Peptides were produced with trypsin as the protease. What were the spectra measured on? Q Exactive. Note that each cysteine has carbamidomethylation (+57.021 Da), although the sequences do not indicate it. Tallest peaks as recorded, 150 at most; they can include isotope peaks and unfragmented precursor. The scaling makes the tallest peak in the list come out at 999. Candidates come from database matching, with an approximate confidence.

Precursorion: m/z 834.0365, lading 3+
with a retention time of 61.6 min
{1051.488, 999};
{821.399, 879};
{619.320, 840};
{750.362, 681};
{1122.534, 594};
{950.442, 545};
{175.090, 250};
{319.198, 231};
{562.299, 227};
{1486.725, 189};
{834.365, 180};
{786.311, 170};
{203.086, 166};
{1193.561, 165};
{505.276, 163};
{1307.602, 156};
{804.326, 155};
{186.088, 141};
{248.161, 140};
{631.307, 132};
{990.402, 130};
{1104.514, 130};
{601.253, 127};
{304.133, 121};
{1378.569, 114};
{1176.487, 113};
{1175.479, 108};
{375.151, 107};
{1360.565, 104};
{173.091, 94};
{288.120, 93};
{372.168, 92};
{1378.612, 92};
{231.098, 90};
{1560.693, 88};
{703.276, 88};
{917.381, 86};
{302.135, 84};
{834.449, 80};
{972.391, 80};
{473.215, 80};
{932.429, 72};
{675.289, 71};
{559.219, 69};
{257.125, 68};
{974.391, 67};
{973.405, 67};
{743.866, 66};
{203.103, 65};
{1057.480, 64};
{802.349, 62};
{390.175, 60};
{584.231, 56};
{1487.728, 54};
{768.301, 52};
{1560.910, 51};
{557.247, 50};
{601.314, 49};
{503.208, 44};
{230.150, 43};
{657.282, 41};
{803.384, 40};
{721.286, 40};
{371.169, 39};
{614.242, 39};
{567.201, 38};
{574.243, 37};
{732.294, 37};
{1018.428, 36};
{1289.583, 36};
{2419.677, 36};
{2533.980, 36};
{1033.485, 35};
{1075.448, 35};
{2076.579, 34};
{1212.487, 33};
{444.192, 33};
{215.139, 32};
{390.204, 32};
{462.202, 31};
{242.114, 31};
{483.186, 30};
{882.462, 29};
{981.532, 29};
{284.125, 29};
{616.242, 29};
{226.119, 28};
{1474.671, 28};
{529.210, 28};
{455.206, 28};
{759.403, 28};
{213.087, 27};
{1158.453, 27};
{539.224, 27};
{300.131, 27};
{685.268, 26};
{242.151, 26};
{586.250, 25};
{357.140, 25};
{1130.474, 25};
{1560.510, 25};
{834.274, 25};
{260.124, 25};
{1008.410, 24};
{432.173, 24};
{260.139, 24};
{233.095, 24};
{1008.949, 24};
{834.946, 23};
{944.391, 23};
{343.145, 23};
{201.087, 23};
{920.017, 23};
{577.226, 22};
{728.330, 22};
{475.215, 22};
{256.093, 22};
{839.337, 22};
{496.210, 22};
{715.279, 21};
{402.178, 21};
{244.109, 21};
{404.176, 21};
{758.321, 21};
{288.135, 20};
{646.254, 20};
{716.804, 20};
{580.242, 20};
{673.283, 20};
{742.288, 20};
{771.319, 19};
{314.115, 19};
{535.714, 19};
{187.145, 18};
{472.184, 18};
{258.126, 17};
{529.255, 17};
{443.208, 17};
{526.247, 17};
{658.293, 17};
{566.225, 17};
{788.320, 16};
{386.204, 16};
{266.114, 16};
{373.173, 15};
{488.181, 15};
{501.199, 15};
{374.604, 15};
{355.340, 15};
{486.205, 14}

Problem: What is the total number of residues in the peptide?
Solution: It has 25 residues.

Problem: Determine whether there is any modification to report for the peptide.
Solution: Modifications to report: none.

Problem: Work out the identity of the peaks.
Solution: 248.161 (y2) | 319.198 (y3) | 505.276 (y4) | 562.299 (y5) | 619.320 (y6) | 750.362 (y7) | 821.399 (y8) | 950.442 (y9) | 1051.488 (y10) | 526.247 (y10^2+) | 1122.534 (y11) | 1193.561 (y12) | 1307.602 (y13) | 203.086 (b2) | 304.133 (b3) | 462.202 (b5) | 577.226 (b6) | 721.286 (b8) | 1008.410 (b10) | 1378.569 (b14) | 230.150 (y2-H2O) | 601.314 (y6-H2O) | 803.384 (y8-H2O) | 932.429 (y9-H2O) | 1033.485 (y10-H2O) | 1104.514 (y11-H2O) | 1474.671 (y15-H2O) | 343.145 (b4-H2O) | 444.192 (b5-H2O) | 559.219 (b6-H2O) | 616.242 (b7-H2O) | 703.276 (b8-H2O) | 804.326 (b9-H2O) | 990.402 (b10-H2O) | 1175.479 (b12-H2O) | 1360.565 (b14-H2O) | 175.090 (a2) | 173.091 (int. AT) | 186.088 (int. NA) | 201.087 (int. EA) | 203.103 (int. TE-CO) | 213.087 (int. TE-H2O) | 231.098 (int. TE) | 233.095 (int. MT) | 242.114 (int. TGT-H2O) | 244.109 (int. GW) | 257.125 (int. ANA) | 258.126 (int. WA) | 260.124 (int. TGT) | 260.139 (int. TW-CO) | 284.125 (int. ATE-H2O) | 288.135 (int. TW) | 300.131 (int. NAN) | 302.135 (int. ATE) | 371.169 (int. NANA) | 372.168 (int. WNA) | 373.173 (int. AATE) | 375.151 (int. TGTD) | 402.178 (int. TWN) | 432.173 (int. MGGW) | 473.215 (int. TWNA) | 1176.487 (b12-H2O M+1)

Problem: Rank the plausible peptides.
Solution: AMTGTDGSTWNANAATEAMGGWATK [very strong]